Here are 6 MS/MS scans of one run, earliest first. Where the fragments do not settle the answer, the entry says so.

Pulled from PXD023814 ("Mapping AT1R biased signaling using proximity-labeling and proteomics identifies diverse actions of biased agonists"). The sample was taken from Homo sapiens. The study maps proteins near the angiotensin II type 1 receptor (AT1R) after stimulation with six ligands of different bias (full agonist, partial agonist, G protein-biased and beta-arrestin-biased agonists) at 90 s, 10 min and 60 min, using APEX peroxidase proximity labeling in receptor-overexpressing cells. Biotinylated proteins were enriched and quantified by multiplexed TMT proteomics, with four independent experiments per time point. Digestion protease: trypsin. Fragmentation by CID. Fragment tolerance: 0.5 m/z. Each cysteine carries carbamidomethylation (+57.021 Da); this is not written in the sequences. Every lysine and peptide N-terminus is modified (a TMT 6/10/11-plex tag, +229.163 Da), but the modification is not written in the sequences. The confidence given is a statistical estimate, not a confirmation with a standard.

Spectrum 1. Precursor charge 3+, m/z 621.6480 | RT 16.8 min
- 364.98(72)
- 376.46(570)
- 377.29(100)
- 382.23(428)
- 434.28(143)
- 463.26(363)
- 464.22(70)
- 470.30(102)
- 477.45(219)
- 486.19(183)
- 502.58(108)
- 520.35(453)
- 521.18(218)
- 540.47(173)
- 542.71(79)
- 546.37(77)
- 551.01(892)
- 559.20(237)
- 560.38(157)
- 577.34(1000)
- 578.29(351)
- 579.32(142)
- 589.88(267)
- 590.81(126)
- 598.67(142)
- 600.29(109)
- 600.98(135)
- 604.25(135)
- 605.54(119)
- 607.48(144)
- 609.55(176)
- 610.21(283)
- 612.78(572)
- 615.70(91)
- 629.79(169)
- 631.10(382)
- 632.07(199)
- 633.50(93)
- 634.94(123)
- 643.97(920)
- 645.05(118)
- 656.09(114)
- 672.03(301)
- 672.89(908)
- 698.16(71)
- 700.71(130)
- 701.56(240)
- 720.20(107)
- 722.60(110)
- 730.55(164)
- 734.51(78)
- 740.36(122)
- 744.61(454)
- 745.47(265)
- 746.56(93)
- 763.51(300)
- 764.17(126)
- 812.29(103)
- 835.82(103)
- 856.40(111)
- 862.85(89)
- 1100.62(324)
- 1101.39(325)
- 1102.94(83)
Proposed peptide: AGGSEPQDEWGGSK, 0.99
Explained peaks:
- b6++, 364.98
- y1, 376.46
- y1 13C, 377.29
- y5++, 382.23
- y2, 463.26
- y2 13C, 464.22
- b8-H2O++, 477.45
- b8++, 486.19
- y3, 520.35
- b9++, 551.01
- y4, 577.34
- y4 13C, 578.29
- p-H2O+++, 615.70
- b5, 631.10
- b5 13C, 632.07
- b10-H2O++, 634.94
- b10++, 643.97
- b13++, 744.61
- y5, 763.51
- b7, 856.40
- b9, 1100.62

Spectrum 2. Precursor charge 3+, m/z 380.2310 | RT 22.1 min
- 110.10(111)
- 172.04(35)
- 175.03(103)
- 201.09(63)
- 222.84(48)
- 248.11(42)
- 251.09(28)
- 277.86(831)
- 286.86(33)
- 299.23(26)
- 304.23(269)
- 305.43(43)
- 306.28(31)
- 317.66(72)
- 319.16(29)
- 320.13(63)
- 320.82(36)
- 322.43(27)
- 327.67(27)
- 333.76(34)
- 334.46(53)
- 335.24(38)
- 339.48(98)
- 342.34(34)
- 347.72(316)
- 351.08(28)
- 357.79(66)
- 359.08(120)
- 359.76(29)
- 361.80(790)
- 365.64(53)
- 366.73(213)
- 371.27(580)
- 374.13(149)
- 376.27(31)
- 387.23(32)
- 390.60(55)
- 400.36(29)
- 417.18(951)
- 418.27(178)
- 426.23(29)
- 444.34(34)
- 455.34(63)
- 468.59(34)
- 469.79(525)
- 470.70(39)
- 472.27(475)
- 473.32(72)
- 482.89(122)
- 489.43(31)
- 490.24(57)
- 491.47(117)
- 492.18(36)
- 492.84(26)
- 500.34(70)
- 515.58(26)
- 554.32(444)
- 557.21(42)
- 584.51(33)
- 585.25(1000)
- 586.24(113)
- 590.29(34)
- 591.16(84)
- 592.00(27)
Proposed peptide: ELLHLER, 0.75; alternatively EILHLER, 0.25
Mass alone cannot separate the I and L versions.
Explained peaks (best match):
- imm(H), 110.10
- y1, 175.03
- y4++, 277.86
- y2, 304.23
- b1, 359.08
- b4++, 361.80
- p-H2O+++, 374.13
- y3, 417.18
- b2, 472.27
- b2 13C, 473.32
- b6++, 482.89
- y4, 554.32
- b3, 585.25
- b3 13C, 586.24

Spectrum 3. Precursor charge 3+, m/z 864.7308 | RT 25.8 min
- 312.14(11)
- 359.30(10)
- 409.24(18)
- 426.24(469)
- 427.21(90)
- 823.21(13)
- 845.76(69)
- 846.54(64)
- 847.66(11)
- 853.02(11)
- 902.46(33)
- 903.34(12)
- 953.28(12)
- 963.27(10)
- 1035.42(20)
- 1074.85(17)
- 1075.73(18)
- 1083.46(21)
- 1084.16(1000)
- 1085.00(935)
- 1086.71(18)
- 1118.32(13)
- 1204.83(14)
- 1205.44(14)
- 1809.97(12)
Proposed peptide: ECRPGGSCAPCGGDLTFDPGPR, 0.90
Explained peaks:
- b1, 359.30
- y4, 426.24
- y4 13C, 427.21
- b18++, 1084.16

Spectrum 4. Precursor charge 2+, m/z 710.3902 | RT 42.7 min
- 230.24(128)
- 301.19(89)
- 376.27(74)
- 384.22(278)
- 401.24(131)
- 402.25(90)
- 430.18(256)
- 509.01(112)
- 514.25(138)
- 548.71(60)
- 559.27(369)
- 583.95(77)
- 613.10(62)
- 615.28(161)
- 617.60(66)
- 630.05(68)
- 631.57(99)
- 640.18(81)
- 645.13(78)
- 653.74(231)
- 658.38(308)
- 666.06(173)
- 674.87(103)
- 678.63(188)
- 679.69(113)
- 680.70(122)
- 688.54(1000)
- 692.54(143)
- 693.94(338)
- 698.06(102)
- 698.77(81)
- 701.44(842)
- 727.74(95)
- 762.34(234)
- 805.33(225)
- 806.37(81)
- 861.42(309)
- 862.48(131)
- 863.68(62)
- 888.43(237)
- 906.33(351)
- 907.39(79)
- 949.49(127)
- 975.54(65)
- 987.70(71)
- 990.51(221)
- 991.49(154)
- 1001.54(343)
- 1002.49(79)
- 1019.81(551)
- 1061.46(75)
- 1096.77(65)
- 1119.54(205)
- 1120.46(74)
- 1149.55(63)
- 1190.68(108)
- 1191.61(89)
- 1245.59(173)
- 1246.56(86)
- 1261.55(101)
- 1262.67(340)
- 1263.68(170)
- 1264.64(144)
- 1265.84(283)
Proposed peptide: AEEVFTLPER, 0.99
Explained peaks:
- b1, 301.19
- y3-NH3, 384.22
- y3, 401.24
- b2, 430.18
- y4, 514.25
- b3, 559.27
- y5, 615.28
- b4, 658.38
- p-H2O++, 701.44
- y6, 762.34
- b5, 805.33
- b5 13C, 806.37
- y7, 861.42
- y7 13C, 862.48
- b6-H2O, 888.43
- b6, 906.33
- b6 13C, 907.39
- y8, 990.51
- y8 13C, 991.49
- b7-H2O, 1001.54
- y9, 1119.54
- y9 13C, 1120.46
- b9, 1245.59
- b9 13C, 1246.56

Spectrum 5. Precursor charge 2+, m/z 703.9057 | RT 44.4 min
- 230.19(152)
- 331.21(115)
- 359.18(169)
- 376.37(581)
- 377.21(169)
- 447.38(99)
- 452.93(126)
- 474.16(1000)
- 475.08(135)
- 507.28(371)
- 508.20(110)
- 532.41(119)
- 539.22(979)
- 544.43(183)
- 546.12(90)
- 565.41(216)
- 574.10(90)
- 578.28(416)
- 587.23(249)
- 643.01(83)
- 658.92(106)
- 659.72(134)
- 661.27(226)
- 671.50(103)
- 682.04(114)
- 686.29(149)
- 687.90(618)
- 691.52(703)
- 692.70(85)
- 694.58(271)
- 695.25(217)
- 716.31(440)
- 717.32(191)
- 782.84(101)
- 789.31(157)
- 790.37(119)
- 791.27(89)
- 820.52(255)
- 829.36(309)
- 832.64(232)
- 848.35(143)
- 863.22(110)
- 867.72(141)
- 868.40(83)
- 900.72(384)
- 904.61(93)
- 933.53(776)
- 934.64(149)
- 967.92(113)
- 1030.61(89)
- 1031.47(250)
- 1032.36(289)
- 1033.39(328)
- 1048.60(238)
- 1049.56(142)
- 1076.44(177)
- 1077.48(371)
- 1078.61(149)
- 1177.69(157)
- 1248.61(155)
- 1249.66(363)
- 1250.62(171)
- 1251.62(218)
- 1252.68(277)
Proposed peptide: EDLELAMK, 0.99
Explained peaks:
- a1, 331.21
- b1, 359.18
- y1, 376.37
- y1 13C, 377.21
- b2, 474.16
- b2 13C, 475.08
- y2, 507.28
- y2 13C, 508.20
- y3, 578.28
- b3, 587.23
- y4, 691.52
- y4 13C, 692.70
- b4, 716.31
- b4 13C, 717.32
- y5, 820.52
- b5, 829.36
- y6, 933.53
- y6 13C, 934.64
- b7, 1031.47
- y7, 1048.60
- y7 13C, 1049.56

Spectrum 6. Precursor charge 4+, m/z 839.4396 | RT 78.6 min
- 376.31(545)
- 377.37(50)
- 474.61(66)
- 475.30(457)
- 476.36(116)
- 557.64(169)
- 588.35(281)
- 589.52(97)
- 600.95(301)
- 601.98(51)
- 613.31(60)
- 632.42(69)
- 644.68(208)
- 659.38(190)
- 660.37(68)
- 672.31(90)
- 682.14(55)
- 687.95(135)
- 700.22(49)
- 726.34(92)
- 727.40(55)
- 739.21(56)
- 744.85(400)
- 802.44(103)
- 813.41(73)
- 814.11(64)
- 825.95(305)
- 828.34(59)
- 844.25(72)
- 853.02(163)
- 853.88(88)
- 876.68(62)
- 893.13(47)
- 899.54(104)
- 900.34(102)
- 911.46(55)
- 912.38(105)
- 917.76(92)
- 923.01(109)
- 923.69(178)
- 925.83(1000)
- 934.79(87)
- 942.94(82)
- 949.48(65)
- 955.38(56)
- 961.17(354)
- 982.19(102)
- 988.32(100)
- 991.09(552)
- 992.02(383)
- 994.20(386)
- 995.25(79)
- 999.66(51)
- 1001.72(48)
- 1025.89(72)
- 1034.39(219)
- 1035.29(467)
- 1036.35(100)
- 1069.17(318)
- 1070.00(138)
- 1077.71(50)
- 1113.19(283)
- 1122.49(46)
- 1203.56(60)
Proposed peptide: TNDAVDGATESAELTYISSSPDEIALVK, 0.90
Explained peaks:
- y1, 376.31
- y1 13C, 377.37
- y2, 475.30
- y2 13C, 476.36
- y3, 588.35
- y3 13C, 589.52
- y9++, 600.95
- b4-H2O, 613.31
- y4, 659.38
- y4 13C, 660.37
- y11++, 687.95
- y12++, 744.85
- b14++, 802.44
- y13++, 825.95
- b6-NH3, 828.34
- b15++, 853.02
- y14++, 876.68
- b16++, 934.79
- b8-H2O, 955.38
- b17-H2O++, 982.19
- b17++, 991.09
- b18++, 1034.39
- b19-H2O++, 1069.17
- b10, 1203.56